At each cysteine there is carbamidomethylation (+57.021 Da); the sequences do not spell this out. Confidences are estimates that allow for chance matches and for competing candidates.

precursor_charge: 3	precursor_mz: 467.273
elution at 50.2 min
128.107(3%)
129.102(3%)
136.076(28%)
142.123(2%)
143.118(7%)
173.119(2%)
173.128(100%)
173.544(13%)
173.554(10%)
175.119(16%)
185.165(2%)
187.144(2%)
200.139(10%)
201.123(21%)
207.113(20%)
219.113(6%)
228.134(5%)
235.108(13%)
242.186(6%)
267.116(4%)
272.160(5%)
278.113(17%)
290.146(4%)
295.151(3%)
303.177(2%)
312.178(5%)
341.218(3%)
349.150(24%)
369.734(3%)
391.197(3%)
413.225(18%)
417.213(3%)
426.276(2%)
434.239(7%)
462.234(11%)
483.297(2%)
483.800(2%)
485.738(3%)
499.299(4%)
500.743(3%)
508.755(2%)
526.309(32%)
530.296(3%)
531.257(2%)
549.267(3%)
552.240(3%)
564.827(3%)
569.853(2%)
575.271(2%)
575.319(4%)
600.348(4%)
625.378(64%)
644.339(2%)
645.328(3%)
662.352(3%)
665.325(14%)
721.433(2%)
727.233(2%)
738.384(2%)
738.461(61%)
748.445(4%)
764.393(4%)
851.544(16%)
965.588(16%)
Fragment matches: 175.119 = y1 +R; 312.178 = y2 +H; 413.225 = y3 +T; 526.309 = y4 +L; 625.378 = y5 +V; 738.461 = y6 +I; 369.734 = y6^2; 851.544 = y7 +I; 426.276 = y7^2; 965.588 = y8 +N; 483.297 = y8^2; 564.827 = y9^2 +Y; 600.348 = y10^2 +A; 201.123 = b2 +SL; 272.160 = b3 +A; 549.267 = b5 +YN; 662.352 = b6 +I; 295.151 = y2-NH3; 721.433 = y6-NH3; 417.213 = b4-H2O; 531.257 = b5-H2O; 644.339 = b6-H2O; 645.328 = b6-NH3; 173.128 = a2; 200.139 = int(NI-CO); 207.113 = int(AY-CO); 228.134 = int(NI); 235.108 = int(AY); 278.113 = int(YN); 341.218 = int(NII); 349.150 = int(AYN); 391.197 = int(YNI); 462.234 = int(LAYN); 136.076 = Imm-Y; 483.800 = y8^2 isotope
Putative peptide: SLAYNIIVLTHR (secure)
Modified residues: none | Elemental formula: C64H106N18O17 | Calculated monoisotopic mass: 1398.7983 Da | Protein: 2'-5'-oligoadenylate synthase-like protein 2 (Oasl2, Q9Z2F2) | Location: 118-129 | Residues the ladder does not order: S1-L2

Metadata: The sample originates from Mus musculus. The sample: material: macrophage protein extract; treatment: LPS stimulation overnight; dose: 500 ng/ml LPS; extract: immunoprecipitation with biotinylated monoclonal antibody. Proteins were proteolysed with trypsin. Data were collected with HCD fragmentation on Orbitrap Fusion Lumos.